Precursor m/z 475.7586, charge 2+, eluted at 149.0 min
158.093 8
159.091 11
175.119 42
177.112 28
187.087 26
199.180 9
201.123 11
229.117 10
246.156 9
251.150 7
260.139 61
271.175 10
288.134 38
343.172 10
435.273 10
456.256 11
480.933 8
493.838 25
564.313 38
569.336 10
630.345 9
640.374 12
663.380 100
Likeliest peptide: TWVEFLR [very high, 98%]
Formula: C46H67N11O11
Precursor error: +0.5 ppm
Intensity explained: 67%
Protein's organism: Pseudomonas aeruginosa
Order taken from the database: T1-W2, F5-L6
Fragment assignments: 175.119 y(1), 435.273 y(3), 564.313 y(4), 663.380 y(5), 288.134 b(2), 158.093 y(1)-NH3, 271.175 y(2)-NH3, 260.139 a(2), 201.123 internal VE-CO, 229.117 internal VE, 159.091 W immonium

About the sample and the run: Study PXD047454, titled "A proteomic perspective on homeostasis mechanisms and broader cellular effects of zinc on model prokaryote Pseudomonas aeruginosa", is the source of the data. This sample is of Pseudomonas aeruginosa PAO1 origin. Digest: trypsin. Mass spectrometer: Q Exactive.